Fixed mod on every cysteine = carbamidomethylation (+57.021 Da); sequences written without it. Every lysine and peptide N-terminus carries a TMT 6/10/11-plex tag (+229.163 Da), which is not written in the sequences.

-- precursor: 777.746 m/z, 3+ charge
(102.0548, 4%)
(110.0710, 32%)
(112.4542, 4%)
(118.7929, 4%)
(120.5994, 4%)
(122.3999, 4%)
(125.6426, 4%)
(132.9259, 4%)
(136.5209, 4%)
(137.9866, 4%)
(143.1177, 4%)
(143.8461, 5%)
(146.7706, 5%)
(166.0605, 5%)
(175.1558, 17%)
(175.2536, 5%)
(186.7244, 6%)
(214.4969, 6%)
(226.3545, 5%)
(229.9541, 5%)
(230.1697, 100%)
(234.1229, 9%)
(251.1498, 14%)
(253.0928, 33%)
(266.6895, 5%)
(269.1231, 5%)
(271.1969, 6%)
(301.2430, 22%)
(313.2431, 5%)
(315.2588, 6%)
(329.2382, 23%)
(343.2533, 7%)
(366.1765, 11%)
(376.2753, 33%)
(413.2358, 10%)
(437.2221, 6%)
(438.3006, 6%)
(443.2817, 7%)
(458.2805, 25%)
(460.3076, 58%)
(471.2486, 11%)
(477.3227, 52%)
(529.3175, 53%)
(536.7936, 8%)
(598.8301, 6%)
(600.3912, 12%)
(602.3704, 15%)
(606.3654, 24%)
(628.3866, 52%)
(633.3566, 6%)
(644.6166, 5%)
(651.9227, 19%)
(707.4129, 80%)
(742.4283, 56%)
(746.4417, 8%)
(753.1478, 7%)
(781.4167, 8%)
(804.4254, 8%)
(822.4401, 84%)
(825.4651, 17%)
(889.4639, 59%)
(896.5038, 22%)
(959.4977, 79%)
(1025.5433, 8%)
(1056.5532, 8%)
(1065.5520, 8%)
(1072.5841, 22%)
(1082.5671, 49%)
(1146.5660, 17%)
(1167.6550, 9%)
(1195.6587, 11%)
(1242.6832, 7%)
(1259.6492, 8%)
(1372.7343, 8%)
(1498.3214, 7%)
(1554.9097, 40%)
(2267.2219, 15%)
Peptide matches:
* VEAVNM(ox)AEGIIHDTETK (confidence 99%)
Formula: C94[13C]8H169N23[15N]2O34S | Calculated monoisotopic mass: 2330.2194 Da | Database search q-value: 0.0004 | Protein: Stress-70 protein, mitochondrial (Hspa9, P38647) | Protein positions: 579-595 | Species: Mus musculus | Measured neutral mass: 2330.216 Da
Fragment ions: E immonium at 102.0548 | H immonium at 110.0710 | intact tag at 230.1697 | int(IH) at 251.1498 | int(HD) at 253.0928 | a1 at 301.2430 | b1 at 329.2382 | int(IHD) at 366.1765 | y1 at 376.2753 | int(EGII) at 413.2358 | b2 at 458.2805 | y6-H2O(2+) at 471.2486 | y2 at 477.3227 | b3 at 529.3175 | y7(2+) at 536.7936 | a4 at 600.3912 | y3 at 606.3654 | b4 at 628.3866 | y4 at 707.4129 | b5 at 742.4283 | y5-H2O at 804.4254 | y5 at 822.4401 | b6-CH4SO at 825.4651 | b6 at 889.4639 | b7-CH4SO at 896.5038 | y6 at 959.4977 | b8-CH4SO at 1025.5433 | y7 at 1072.5841 | b9-CH4SO at 1082.5671 | b9 at 1146.5660 | y8-H2O at 1167.6550 | b10-CH4SO at 1195.6587 | y9 at 1242.6832 | b10 at 1259.6492 | b11 at 1372.7343

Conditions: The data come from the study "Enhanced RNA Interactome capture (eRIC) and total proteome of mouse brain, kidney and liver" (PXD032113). The sample was sourced from Mus musculus. Recorded for this sample: strain: C57BL/6J; genotype: wild type. The proteins had been digested by trypsin. The spectra were recorded on Orbitrap Fusion Lumos.